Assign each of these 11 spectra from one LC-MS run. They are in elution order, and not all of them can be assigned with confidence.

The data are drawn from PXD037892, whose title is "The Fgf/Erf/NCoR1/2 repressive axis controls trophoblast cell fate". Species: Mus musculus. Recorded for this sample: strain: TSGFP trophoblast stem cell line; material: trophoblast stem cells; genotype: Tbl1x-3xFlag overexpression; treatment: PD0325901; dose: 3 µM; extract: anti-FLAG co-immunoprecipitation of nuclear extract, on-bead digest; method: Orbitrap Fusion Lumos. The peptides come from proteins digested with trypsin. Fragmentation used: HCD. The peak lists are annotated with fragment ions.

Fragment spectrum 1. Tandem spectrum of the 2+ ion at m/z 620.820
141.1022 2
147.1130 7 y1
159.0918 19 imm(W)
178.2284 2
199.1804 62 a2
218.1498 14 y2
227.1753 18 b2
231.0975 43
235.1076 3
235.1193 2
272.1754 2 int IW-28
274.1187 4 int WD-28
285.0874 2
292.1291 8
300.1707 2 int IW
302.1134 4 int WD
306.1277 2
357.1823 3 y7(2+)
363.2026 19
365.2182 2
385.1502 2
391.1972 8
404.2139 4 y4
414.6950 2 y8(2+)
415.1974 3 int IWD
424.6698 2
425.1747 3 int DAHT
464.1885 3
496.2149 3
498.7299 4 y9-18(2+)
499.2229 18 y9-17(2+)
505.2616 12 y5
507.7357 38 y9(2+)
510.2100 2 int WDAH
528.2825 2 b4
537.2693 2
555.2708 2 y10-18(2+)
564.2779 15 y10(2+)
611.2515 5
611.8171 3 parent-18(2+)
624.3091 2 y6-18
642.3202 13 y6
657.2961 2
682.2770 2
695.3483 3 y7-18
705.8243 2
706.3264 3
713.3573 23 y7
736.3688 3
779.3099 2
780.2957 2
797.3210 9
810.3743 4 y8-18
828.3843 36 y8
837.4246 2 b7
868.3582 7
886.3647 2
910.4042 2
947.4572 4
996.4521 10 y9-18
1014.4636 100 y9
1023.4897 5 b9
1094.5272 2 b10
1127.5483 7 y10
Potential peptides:
#1 IIWDAHTGEAK | 99%
PTMs: none; Bond coverage: 9 of 10; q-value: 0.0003

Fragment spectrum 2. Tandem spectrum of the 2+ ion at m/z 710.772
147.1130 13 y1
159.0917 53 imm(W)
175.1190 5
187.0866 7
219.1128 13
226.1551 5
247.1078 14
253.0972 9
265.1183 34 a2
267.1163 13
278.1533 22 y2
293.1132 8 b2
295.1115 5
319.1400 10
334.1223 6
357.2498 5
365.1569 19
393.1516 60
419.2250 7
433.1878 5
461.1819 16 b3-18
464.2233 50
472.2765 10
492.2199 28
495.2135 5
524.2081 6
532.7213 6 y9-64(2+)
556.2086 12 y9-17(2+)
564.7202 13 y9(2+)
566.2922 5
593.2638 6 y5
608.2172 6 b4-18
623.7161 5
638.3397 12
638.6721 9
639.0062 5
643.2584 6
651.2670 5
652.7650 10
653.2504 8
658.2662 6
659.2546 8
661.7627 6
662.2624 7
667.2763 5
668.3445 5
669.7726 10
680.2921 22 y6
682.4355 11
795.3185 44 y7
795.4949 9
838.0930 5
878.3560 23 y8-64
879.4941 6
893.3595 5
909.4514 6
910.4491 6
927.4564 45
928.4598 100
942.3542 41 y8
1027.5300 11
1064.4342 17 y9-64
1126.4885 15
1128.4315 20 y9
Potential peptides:
#1 EYWM(+15.99)DSEGEMK | 99%
PTMs: oxidation on M4; Bond coverage: 7 of 10; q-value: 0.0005

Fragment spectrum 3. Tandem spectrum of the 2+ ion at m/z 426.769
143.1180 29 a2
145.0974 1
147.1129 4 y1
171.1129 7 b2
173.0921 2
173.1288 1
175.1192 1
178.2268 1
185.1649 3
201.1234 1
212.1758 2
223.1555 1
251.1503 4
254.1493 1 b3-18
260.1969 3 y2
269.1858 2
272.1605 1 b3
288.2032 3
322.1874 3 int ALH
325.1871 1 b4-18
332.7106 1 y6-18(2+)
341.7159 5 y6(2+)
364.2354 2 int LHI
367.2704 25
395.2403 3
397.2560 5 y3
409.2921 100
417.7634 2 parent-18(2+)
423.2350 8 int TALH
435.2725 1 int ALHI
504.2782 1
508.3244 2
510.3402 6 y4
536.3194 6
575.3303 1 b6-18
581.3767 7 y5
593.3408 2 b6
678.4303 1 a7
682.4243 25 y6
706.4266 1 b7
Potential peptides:
#1 GITALHIK | 99%
PTMs: none; Bond coverage: 6 of 7; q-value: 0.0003

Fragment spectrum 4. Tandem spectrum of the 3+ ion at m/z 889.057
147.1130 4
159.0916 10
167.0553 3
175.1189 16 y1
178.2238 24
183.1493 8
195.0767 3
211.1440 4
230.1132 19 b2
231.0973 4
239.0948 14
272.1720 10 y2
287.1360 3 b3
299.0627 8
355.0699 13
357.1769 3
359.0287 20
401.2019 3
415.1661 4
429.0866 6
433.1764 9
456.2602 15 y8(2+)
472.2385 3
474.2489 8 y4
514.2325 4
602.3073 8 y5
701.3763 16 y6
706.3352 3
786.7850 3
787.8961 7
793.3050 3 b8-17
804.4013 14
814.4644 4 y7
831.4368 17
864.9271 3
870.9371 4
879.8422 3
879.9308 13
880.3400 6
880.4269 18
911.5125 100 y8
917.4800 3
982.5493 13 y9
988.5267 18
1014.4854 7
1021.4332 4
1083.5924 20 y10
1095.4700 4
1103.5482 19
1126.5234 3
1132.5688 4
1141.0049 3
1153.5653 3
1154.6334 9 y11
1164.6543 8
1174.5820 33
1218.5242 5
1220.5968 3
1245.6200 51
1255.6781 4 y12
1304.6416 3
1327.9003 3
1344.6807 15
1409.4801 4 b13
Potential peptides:
#1 TQGVDGDHC(+45.99)M(+15.99)TSDTATAPLVQAMPR selected as M+1 | 99%
PTMs: methylthio (MMTS) blocking on C9 and oxidation on M10; Bond coverage: 13 of 24; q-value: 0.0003

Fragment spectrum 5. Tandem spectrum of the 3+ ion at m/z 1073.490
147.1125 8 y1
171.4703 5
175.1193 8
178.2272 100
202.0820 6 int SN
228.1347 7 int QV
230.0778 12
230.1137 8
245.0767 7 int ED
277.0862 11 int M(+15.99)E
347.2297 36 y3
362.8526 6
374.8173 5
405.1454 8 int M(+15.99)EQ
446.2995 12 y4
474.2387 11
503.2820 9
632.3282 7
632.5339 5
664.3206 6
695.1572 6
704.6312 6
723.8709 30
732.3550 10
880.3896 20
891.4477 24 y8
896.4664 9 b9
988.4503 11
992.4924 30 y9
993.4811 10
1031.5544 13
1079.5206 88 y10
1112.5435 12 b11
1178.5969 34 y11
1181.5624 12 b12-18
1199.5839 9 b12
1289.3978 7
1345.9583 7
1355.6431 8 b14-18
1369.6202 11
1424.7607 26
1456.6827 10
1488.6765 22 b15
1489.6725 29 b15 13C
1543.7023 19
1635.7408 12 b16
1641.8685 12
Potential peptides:
#1 GVIMSAHSLTDSSSDFM(+15.99)EQVSTSNEDVSLK selected as M+1 | 90%
PTMs: oxidation on M17; Bond coverage: 12 of 29; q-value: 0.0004

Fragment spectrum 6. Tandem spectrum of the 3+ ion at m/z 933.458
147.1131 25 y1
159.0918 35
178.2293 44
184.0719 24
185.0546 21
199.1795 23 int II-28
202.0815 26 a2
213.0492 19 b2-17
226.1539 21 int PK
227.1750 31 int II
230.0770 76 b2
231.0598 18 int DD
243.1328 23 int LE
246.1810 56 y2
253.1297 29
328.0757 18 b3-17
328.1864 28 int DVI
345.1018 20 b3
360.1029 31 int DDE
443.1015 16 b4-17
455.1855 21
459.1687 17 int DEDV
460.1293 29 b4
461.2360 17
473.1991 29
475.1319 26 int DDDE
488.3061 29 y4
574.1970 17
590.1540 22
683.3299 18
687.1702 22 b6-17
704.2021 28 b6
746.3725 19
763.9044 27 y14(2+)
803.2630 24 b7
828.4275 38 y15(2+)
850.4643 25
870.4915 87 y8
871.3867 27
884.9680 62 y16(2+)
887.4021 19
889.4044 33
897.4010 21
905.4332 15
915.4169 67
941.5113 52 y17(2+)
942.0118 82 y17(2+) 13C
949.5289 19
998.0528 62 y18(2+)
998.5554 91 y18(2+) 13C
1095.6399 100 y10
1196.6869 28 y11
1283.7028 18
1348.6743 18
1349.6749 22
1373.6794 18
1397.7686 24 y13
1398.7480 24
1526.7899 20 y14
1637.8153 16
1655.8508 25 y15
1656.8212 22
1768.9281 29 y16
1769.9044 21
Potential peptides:
#1 NDDDEDVIILEENSTPKPAVDLEVK selected as M+1 | 99%
PTMs: none; Bond coverage: 16 of 24; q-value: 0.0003

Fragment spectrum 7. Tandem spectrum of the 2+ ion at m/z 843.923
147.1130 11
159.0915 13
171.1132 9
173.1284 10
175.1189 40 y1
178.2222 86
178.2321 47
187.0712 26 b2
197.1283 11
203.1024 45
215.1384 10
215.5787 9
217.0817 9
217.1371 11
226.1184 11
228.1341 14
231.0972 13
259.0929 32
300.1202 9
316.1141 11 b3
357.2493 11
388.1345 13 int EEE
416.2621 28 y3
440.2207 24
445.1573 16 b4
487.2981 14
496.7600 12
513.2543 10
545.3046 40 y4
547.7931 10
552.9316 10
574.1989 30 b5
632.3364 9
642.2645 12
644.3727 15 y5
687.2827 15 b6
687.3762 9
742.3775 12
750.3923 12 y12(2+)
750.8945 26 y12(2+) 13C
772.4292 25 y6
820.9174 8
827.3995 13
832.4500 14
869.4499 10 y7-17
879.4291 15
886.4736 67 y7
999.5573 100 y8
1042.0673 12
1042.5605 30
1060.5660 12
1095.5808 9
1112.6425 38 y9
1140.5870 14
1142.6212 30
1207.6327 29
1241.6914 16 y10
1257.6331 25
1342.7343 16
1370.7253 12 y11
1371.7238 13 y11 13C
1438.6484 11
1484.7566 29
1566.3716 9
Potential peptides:
#1 ADEEEILNQVEQLR selected as M+1 | 99%
PTMs: none; Bond coverage: 11 of 13; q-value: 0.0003

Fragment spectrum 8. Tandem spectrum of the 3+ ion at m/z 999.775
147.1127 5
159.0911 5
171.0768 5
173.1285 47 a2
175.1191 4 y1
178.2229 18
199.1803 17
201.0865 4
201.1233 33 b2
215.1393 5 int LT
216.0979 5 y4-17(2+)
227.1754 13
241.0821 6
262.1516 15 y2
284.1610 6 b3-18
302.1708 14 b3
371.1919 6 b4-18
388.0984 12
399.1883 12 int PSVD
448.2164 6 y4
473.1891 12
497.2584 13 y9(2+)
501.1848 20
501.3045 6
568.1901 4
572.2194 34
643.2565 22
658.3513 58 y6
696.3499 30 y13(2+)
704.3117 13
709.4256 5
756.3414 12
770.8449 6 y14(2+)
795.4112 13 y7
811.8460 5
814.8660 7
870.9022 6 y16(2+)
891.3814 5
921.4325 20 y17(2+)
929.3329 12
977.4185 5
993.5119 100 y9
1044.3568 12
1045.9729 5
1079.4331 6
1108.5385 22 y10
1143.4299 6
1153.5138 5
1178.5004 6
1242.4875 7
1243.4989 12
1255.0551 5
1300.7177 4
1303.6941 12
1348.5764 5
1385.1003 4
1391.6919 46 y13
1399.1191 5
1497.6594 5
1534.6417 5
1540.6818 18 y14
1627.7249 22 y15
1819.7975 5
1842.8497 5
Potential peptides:
#1 SLTSTSDSQC(+45.99)VTLSC(+45.99)PSVDPTHPLGESR selected as M+1 | 98%
PTMs: methylthio (MMTS) blocking on C10 and methylthio (MMTS) blocking on C15; Bond coverage: 14 of 27; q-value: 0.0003

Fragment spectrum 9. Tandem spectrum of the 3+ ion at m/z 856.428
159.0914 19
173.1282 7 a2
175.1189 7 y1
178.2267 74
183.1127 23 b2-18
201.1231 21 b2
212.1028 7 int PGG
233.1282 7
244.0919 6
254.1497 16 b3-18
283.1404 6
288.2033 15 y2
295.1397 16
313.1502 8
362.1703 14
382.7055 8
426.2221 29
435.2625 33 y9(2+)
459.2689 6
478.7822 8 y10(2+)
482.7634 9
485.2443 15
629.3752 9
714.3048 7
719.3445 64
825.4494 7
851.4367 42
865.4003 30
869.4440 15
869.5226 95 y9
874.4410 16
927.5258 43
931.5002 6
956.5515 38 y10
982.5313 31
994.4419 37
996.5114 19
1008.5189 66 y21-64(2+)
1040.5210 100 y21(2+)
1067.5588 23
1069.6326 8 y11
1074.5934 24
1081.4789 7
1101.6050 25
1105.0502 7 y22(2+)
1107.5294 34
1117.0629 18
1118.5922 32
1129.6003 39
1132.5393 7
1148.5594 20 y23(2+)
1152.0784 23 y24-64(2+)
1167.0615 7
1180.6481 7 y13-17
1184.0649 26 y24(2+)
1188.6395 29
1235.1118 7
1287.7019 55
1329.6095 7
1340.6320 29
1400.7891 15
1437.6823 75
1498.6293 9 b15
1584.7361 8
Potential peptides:
#1 VTASEPLETM(+15.99)GSEGALSPGGVASLLR, carrying a sodium ion in place of a proton (+21.982 Da) at an undetermined site | 40%
#2 none of these | 60%

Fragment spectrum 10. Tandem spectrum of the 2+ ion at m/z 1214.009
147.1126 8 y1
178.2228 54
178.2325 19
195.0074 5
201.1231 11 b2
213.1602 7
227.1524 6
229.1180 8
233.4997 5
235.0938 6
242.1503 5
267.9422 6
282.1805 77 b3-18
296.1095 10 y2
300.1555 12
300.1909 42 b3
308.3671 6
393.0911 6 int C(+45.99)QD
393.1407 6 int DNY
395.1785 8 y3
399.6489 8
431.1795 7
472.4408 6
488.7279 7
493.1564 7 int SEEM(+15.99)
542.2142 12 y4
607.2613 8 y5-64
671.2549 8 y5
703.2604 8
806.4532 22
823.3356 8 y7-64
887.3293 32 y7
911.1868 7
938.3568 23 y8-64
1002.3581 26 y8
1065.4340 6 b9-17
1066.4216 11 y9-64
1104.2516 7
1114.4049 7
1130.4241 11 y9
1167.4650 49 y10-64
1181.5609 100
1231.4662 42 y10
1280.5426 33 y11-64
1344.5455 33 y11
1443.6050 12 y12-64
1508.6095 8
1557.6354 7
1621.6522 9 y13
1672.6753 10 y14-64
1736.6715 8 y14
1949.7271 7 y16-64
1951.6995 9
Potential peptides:
#1 LSVLC(+45.99)QDNYLTQDSEEM(+15.99)VC(+45.99)K selected as M+1 | 99%
PTMs: methylthio (MMTS) blocking on C5, oxidation on M17 and methylthio (MMTS) blocking on C19; Bond coverage: 14 of 19; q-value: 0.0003

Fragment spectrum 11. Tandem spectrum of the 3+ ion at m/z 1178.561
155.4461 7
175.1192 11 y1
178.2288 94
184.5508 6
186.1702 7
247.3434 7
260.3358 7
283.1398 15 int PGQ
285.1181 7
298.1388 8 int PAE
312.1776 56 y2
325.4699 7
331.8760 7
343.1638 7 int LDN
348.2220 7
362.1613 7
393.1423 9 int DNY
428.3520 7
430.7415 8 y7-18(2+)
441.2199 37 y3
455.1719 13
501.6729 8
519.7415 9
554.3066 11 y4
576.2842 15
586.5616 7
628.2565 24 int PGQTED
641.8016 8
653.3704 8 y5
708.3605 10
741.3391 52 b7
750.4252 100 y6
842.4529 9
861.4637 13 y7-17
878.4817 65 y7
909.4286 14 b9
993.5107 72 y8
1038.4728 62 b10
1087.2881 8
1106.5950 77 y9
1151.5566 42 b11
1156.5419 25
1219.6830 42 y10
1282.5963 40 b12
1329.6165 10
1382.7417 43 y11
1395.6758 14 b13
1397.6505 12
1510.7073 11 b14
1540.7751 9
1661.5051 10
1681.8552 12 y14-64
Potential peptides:
#1 LPGQTEDPAELMLDNYDTM(+15.99)YLLDQPVIEHR selected as M+1 | 80%
#2 PLGQTEDPAELMLDNYDTM(+15.99)YLLDQPVIEHR selected as M+1 | 15%